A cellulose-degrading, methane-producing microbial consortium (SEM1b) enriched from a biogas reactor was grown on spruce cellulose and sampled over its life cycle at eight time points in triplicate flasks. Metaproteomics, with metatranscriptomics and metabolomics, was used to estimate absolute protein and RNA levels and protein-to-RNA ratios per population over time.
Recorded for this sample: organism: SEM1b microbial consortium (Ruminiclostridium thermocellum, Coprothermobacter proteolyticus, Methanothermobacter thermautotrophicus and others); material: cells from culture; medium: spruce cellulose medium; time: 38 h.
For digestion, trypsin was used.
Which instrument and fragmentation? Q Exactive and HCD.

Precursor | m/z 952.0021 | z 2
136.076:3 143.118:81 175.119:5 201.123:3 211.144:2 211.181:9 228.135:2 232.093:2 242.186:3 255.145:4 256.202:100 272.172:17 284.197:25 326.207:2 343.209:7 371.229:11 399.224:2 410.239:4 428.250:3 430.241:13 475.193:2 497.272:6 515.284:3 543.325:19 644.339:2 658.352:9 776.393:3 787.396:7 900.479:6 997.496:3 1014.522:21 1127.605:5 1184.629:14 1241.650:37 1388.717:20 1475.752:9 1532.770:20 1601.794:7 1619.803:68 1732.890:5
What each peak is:
- 175.119: y_1 +R
- 272.172: y_2 +P
- 343.209: y_3 +A
- 430.241: y_4 +S
- 543.325: y_5 +I
- 658.352: y_6 +D
- 787.396: y_7 +E
- 900.479: y_8 +L
- 1014.522: y_9 +N
- 1127.605: y_10 +I
- 1184.629: y_11 +G
- 1241.650: y_12 +G
- 1388.717: y_13 +F
- 1475.752: y_14 +S
- 1532.770: y_15 +G
- 1619.803: y_16 +S
- 1732.890: y_17 +I
- 284.197: b_2 +(cam)-LI
- 371.229: b_3 +S
- 428.250: b_4 +G
- 515.284: b_5 +S
- 776.393: b_8 +FGG
- 255.145: y_2-NH3
- 997.496: y_9-NH3
- 1601.794: y_16-H2O
- 410.239: b_4-H2O
- 497.272: b_5-H2O
- 644.339: b_6-H2O
- 143.118: a_1
- 256.202: a_2
- 201.123: internal-IS
- 228.135: internal-IN
- 232.093: internal-SGS
Proposed peptide: (cam)-LISGSFGGINLEDISAPR
How sure: 55%
Other candidates: (cam)-LLSGSFGGINLEDISAPR, 10%
The I/L forms fit the peaks equally well.
Measured neutral mass: 1901.990 Da